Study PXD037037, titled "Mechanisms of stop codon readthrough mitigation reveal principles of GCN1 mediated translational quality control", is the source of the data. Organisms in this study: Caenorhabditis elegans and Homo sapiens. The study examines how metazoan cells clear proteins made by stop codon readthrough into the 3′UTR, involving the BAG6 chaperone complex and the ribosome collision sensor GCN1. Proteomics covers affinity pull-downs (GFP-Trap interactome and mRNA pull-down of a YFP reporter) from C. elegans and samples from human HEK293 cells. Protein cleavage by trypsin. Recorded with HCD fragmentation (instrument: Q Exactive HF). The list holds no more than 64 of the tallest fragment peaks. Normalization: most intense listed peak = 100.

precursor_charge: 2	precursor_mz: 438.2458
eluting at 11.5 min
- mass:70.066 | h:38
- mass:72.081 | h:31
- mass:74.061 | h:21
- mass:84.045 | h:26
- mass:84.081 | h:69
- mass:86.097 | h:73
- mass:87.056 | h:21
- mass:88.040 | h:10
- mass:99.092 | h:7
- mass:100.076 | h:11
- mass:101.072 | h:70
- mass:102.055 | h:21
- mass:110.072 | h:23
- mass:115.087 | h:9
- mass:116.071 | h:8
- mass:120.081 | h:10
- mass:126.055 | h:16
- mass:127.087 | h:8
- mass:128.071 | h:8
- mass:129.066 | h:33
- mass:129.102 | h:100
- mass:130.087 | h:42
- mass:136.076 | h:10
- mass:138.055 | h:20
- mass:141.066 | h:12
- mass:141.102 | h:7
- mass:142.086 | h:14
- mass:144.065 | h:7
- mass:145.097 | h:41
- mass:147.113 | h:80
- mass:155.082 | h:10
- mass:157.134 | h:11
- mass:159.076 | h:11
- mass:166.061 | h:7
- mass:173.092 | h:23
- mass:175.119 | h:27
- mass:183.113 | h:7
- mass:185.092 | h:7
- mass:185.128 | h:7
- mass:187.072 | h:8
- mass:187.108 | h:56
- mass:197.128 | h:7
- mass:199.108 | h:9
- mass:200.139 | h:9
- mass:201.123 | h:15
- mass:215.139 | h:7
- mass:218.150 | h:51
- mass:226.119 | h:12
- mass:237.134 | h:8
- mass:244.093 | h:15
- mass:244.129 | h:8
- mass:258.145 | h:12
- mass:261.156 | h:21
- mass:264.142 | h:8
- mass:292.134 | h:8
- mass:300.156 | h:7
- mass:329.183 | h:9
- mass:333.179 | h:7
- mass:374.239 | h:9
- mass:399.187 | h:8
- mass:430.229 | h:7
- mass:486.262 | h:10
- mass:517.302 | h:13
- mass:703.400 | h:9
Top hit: TAK[+58.0055]ALDAK
Match confidence: leaning
Fragment annotation: 74.061 -> a1 | 84.081 -> immonium K-17 | 86.097 -> immonium L/I | 88.040 -> immonium D | 129.102 -> y1-18 | 130.087 -> y1-17 | 145.097 -> a2 | 147.113 -> y1 | 155.082 -> b2-18 | 173.092 -> b2 | 200.139 -> y2-18 | 201.123 -> y2-17 | 218.150 -> y2 | 300.156 -> int. ALD | 329.183 -> int. AK[+58.0055]A | 333.179 -> y3 | 430.229 -> b4 | 517.302 -> y5 | 703.400 -> y6